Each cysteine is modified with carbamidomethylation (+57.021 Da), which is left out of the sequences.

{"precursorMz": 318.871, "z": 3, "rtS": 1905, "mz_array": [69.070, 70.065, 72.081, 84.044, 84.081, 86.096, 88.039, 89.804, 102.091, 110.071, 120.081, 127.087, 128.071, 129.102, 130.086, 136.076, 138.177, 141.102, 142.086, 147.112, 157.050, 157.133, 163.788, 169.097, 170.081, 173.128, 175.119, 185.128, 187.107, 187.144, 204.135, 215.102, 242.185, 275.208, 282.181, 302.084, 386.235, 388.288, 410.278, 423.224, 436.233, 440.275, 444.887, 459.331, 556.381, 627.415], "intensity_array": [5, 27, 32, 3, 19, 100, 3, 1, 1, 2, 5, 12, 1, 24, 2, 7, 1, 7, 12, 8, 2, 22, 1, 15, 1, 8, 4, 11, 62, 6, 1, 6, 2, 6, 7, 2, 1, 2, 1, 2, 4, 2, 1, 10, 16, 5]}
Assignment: DVIAPAIKK 99%
Elemental formula: C44H79N11O12
Calculated mass: 953.5910 Da
Intensity explained: 82%
Cleavages seen: 7 of 8
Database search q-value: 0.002
Observed mass: 953.591 Da
Residues whose order the peaks leave open: D1-V2
Assigned peaks:
immonium P	70.065
immonium V	72.081
immonium K-NH3	84.081
immonium L/I	86.096
a1	88.039
y1-H2O	129.102
y1-NH3	130.086
int. AP-CO	141.102
y1	147.112
int. IA-CO	157.133
int. AP	169.097
int. IA	185.128
a2	187.107
b2	215.102
int. IK	242.185
y2	275.208
int. IAP	282.181
y3	388.288
int. PAIK	410.278
y4	459.331
y5	556.381
y6	627.415

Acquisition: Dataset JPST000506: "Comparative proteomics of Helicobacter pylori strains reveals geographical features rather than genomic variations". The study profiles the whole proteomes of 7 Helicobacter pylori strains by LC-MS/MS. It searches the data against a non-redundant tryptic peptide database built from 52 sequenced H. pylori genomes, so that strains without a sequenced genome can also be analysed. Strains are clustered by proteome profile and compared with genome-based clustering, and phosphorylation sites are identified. Sample details: organism: Helicobacter pylori. The proteins had been digested by trypsin.